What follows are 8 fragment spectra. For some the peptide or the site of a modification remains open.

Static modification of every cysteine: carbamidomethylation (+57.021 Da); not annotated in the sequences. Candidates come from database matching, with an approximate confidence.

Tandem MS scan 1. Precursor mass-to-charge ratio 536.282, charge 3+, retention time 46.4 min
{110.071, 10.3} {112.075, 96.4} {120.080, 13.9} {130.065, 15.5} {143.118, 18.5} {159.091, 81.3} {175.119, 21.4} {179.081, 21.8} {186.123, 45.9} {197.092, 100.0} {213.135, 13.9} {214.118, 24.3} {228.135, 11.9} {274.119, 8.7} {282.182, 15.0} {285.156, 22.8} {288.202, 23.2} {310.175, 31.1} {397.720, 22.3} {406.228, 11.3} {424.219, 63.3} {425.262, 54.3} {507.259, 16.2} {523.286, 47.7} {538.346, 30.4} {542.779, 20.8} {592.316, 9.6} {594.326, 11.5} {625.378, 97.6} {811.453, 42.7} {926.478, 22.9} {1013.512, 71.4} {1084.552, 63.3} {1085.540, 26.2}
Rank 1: [+42.0106]-PGINVASDWSIHLR
Confidence: 0.99
Next best: none
Protein: Neutral alpha-glucosidase AB (GANAB, Q14697) | Location: 931-944
Fragment ions: 175.119 y1, 288.202 y2, 425.262 y3, 213.135 y3^2+, 538.346 y4, 625.378 y5, 811.453 y6, 406.228 y6^2+, 926.478 y7, 1013.512 y8, 507.259 y8^2+, 1084.552 y9, 542.779 y9^2+, 592.316 y10^2+, 197.092 b2, 310.175 b3, 424.219 b4, 523.286 b5, 594.326 b6, 397.720 y6-NH3^2+, 179.081 b2-H2O, 112.075 a1, 282.182 a3, 186.123 internal NV-CO, 214.118 internal NV, 228.135 internal IN, 274.119 internal WS, 285.156 internal GIN, 110.071 H immonium, 159.091 W immonium

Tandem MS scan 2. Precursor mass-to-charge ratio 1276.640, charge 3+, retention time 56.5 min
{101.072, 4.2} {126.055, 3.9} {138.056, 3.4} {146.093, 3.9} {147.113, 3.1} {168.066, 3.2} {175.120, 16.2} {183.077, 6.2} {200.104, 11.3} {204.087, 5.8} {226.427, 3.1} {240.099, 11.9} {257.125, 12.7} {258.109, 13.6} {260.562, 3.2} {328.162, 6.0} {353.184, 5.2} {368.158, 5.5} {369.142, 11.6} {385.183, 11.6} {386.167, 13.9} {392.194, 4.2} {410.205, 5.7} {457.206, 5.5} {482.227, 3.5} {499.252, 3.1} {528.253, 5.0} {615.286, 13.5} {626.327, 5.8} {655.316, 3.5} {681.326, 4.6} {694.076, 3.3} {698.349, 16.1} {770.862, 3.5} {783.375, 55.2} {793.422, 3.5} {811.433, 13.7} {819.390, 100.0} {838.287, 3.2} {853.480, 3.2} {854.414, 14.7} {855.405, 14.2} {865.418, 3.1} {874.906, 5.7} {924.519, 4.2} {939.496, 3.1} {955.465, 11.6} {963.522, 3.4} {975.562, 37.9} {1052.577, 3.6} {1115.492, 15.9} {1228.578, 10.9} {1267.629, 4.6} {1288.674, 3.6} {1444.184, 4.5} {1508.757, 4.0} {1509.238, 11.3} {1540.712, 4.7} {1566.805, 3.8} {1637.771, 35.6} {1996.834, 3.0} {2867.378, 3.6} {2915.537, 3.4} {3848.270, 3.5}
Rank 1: AQQEQLLLQKQLQQQQQQ[+0.9840]PPSQLCTAPASSHER
Confidence: 0.15
Next best: AQQEQLLLQKQLQQ[+0.9840]QQQQPPSQLCTAPASSHER - 0.15; AQQEQLLLQKQLQ[+0.9840]QQQQQPPSQLCTAPASSHER - 0.15; AQQEQLLLQKQLQQQQ[+0.9840]QQPPSQLCTAPASSHER - 0.15
The site of the modification is ambiguous.
Fragment ions (first sequence): 175.120 y1, 528.253 y4, 615.286 y5, 783.375 y7, 392.194 y7^2+, 854.414 y8, 955.465 y9, 1115.492 y10, 1228.578 y11, 1540.712 y14, 770.862 y14^2+, 1637.771 y15, 819.390 y15^2+, 1509.238 y26^2+, 200.104 b2, 328.162 b3, 457.206 b4, 698.349 b6, 811.433 b7, 924.519 b8, 1052.577 b9, 874.906 y16-H2O^2+, 1444.184 y25-NH3^2+, 183.077 b2-NH3, 681.326 b6-NH3, 793.422 b7-H2O, 240.099 internal QE-H2O, 257.125 internal QQ, 258.109 internal QE, 368.158 internal QQE-H2O, 385.183 internal QQQ, 386.167 internal QQE, 410.205 internal PPSQ, 499.252 internal QEQL, 101.072 Q immonium

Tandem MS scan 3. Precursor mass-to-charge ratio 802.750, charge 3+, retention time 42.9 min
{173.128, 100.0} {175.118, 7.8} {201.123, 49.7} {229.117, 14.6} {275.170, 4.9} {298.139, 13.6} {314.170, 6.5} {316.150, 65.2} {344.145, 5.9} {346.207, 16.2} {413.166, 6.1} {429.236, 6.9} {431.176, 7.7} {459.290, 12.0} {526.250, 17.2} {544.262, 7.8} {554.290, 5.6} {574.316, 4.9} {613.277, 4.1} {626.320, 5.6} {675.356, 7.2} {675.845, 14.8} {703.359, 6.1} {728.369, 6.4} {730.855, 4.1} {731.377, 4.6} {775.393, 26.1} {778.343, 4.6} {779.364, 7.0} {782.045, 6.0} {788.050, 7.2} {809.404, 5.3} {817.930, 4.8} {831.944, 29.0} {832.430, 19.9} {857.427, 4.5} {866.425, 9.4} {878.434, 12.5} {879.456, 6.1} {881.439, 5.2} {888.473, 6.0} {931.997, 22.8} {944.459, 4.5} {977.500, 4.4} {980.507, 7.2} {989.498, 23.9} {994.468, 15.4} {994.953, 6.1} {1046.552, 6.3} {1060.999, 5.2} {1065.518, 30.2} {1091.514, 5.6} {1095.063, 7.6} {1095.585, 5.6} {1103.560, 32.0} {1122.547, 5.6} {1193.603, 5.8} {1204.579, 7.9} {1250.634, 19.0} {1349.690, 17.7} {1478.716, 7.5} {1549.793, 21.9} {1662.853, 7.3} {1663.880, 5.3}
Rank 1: SLDLDSIIAEVRAQ[+0.9840]YEDIAQR
Confidence: 0.80
Next best: SLDLDSIIAEVRAQYEDIAQ[+0.9840]R - 0.10
The site of the modification is ambiguous.
Protein: Keratin, type II cytoskeletal 3 (KRT3, P12035) | Location: 364-384
Fragment ions (first sequence): 175.118 y1, 731.377 y6, 1250.634 y10, 1349.690 y11, 675.356 y11^2+, 1478.716 y12, 1549.793 y13, 775.393 y13^2+, 1662.853 y14, 831.944 y14^2+, 888.473 y15^2+, 931.997 y16^2+, 989.498 y17^2+, 1103.560 y19^2+, 201.123 b2, 316.150 b3, 429.236 b4, 544.262 b5, 730.855 y12-H2O^2+, 879.456 y15-H2O^2+, 980.507 y17-H2O^2+, 1095.063 y19-NH3^2+, 298.139 b3-H2O, 526.250 b5-H2O, 613.277 b6-H2O, 173.128 a2, 344.145 internal DLD

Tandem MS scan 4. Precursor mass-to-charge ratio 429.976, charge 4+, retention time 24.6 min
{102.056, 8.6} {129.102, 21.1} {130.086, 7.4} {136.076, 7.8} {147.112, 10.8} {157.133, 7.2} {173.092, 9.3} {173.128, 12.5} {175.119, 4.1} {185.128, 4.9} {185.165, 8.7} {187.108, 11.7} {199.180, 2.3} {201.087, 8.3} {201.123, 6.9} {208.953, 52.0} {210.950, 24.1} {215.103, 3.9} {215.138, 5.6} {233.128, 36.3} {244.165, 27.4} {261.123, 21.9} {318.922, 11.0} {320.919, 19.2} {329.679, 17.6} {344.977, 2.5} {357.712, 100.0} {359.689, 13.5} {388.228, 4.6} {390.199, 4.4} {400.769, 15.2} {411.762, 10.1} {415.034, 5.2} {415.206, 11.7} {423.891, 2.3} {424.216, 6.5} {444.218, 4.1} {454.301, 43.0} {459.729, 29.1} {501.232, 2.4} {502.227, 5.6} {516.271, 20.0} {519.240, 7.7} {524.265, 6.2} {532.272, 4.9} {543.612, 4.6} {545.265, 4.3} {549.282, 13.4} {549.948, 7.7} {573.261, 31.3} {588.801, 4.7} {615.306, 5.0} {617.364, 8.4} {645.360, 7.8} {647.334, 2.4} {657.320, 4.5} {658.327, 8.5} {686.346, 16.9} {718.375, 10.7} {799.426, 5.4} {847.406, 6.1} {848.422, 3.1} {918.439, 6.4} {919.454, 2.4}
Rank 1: ASREEILAQ[+0.9840]AKENEK
Confidence: 0.99
Next best: none
Protein: Myosin-9 (MYH9, P35579) | Location: 1659-1673
Fragment ions: 147.112 y1, 390.199 y3, 519.240 y4, 647.334 y5, 718.375 y6, 359.689 y6^2+, 847.406 y7, 459.729 y8^2+, 516.271 y9^2+, 549.282 y14^3+, 444.218 b4, 573.261 b5, 686.346 b6, 799.426 b7, 524.265 b14^3+, 129.102 y1-H2O, 130.086 y1-NH3, 501.232 y4-H2O, 415.206 y7-H2O^2+, 545.265 a5, 502.227 internal SREE, 102.056 E immonium

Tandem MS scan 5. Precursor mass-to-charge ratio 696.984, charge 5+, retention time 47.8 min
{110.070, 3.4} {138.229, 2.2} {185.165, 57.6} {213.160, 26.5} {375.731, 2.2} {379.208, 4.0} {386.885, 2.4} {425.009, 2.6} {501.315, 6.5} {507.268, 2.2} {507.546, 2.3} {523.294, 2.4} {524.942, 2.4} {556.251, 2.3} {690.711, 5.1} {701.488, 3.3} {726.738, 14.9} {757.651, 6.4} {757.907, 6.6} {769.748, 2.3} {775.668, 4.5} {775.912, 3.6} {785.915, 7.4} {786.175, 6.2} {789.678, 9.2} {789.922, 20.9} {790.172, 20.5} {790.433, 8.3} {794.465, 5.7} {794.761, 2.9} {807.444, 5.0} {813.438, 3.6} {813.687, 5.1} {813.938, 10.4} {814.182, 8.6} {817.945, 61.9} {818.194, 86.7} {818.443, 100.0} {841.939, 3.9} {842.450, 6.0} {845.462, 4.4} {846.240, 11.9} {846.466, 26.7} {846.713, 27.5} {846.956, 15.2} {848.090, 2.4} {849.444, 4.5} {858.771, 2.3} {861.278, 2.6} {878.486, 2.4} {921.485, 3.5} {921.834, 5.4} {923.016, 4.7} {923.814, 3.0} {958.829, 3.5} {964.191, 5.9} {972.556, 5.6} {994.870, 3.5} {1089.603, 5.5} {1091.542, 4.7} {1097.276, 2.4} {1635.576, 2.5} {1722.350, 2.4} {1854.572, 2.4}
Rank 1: VILGAHQEVNLEPHVQEIEVSRLFLEPTRK
Confidence: 0.90
Next best: none
Protein: Plasminogen (PLG, P00747) | Location: 635-664
Fragment ions: 501.315 y4, 794.465 y13^2+, 923.016 y15^2+, 972.556 y16^2+, 1089.603 y18^2+, 726.738 y18^3+, 769.748 y19^3+, 807.444 y20^3+, 845.462 y21^3+, 878.486 y22^3+, 964.191 y24^3+, 213.160 b2, 185.165 a2, 379.208 internal LGAH, 110.070 H immonium

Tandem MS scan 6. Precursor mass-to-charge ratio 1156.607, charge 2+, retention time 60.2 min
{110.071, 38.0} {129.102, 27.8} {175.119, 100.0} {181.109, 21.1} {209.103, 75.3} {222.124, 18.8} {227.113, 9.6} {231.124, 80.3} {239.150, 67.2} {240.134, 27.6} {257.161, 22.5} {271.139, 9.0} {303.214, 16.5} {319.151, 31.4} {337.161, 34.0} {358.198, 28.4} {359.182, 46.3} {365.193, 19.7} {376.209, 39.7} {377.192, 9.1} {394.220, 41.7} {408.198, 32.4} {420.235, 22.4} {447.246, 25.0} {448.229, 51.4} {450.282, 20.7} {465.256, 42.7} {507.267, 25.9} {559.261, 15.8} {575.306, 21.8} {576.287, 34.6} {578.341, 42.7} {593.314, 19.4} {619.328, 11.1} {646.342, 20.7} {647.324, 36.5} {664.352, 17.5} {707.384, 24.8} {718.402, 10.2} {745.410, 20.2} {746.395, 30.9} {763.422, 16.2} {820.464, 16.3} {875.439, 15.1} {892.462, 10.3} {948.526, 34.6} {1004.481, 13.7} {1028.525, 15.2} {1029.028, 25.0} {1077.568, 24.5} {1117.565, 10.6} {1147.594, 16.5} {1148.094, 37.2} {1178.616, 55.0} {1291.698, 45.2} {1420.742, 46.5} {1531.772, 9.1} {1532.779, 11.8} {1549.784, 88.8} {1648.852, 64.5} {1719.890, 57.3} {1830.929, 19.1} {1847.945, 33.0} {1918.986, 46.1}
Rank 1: QKHAQAVEELTEQLEQFKR
Confidence: 0.99
Next best: none
Protein: Myosin-11 (MYH11, P35749) | Location: 1199-1217
Fragment ions: 175.119 y1, 303.214 y2, 450.282 y3, 578.341 y4, 707.384 y5, 820.464 y6, 948.526 y7, 1077.568 y8, 1178.616 y9, 1291.698 y10, 1420.742 y11, 1549.784 y12, 1648.852 y13, 1719.890 y14, 1847.945 y15, 1918.986 y16, 1028.525 y17^2+, 257.161 b2, 394.220 b3, 465.256 b4, 593.314 b5, 664.352 b6, 763.422 b7, 892.462 b8, 1531.772 y12-H2O, 1830.929 y15-NH3, 239.150 b2-H2O, 240.134 b2-NH3, 376.209 b3-H2O, 377.192 b3-NH3, 447.246 b4-H2O, 448.229 b4-NH3, 575.306 b5-H2O, 576.287 b5-NH3, 647.324 b6-NH3, 745.410 b7-H2O, 746.395 b7-NH3, 875.439 b8-NH3, 1004.481 b9-NH3, 1117.565 b10-NH3, 1147.594 precursor-H2O^2+, 1148.094 precursor-NH3^2+, 181.109 internal HA-CO, 209.103 internal HA, 271.139 internal AQA, 337.161 internal HAQ, 408.198 internal HAQA, 110.071 H immonium, 1029.028 y17^2+ 13C, 1532.779 y12-H2O 13C

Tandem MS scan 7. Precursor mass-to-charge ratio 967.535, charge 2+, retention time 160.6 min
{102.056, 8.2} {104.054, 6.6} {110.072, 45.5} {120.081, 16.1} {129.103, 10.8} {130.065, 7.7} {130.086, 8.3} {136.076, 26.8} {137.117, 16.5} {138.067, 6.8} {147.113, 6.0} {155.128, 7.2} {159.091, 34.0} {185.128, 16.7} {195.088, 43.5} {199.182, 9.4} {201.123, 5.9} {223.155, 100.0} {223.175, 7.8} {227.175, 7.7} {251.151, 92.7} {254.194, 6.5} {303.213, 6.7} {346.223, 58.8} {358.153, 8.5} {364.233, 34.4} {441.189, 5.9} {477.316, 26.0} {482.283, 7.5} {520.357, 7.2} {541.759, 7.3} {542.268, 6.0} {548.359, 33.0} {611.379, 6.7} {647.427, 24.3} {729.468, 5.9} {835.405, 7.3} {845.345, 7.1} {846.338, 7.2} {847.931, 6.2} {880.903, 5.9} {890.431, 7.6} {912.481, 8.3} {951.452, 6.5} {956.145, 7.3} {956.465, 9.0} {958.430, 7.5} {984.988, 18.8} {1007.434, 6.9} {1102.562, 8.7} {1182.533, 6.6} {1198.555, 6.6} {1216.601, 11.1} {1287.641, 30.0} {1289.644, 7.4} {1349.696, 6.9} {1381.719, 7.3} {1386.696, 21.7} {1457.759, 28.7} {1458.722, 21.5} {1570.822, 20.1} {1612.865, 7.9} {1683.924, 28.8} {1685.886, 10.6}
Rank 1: HILLAVANDEELNQ[+0.9840]LLK
Confidence: 0.60
Next best: HILLAVANDEELN[+0.9840]QLLK - 0.35
The site of the modification is ambiguous.
Fragment ions (first sequence): 147.113 y1, 1102.562 y9, 1216.601 y10, 1287.641 y11, 1386.696 y12, 1457.759 y13, 1570.822 y14, 1683.924 y15, 251.151 b2, 364.233 b3, 477.316 b4, 548.359 b5, 647.427 b6, 129.103 y1-H2O, 130.086 y1-NH3, 346.223 b3-H2O, 223.155 a2, 520.357 a5, 185.128 internal LA, 199.182 internal IL-CO, 227.175 internal IL, 102.056 E immonium, 110.072 H immonium

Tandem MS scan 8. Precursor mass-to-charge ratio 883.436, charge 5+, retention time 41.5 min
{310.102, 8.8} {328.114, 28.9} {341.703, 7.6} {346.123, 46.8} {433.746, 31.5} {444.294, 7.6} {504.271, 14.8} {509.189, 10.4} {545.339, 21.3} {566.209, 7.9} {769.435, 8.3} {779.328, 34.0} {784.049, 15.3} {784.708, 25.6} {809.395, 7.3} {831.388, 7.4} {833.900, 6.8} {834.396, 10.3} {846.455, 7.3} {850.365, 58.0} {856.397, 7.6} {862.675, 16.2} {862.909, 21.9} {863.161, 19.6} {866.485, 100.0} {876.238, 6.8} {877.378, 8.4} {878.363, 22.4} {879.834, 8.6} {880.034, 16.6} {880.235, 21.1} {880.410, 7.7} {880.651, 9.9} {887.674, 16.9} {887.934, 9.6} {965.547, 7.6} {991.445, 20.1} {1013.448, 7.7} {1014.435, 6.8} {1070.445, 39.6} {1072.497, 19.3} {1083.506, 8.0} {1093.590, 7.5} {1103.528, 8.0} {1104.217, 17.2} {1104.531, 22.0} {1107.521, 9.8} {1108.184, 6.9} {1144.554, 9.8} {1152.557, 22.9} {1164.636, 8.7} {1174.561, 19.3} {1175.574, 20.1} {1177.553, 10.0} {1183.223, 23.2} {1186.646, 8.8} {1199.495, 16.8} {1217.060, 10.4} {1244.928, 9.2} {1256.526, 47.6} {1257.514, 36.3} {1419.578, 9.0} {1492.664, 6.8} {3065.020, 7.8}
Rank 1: ADRDQYELLCLDN[+0.9840]TRKPVDEYKDCHLAQVPSHTVVAR
Confidence: 0.50
Next best: ADRDQYELLCLDNTRKPVDEYKDCHLAQVPSHTVVAR as its M+1 isotope - 0.40
Deamidation and a 13C precursor both add about 1 Da.
Protein: Serotransferrin (TF, P02787) | Location: 237-273
Fragment ions (first sequence): 444.294 y4, 545.339 y5, 341.703 y6^2+, 769.435 y7, 866.485 y8, 433.746 y8^2+, 965.547 y9, 1093.590 y10, 1164.636 y11, 878.363 b7, 991.445 b8, 1104.531 b9, 1492.664 b12, 1152.557 b19^2+, 1217.060 b20^2+, 1107.521 b27^3+, 1183.223 b29^3+, 850.365 a7, 879.834 precursor-H2O^5+, 880.034 precursor-NH3^5+, 880.235 precursor-NH3^5+ 13C

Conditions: The sample was prepared from Homo sapiens. Protease for the digest: trypsin. These are HCD spectra.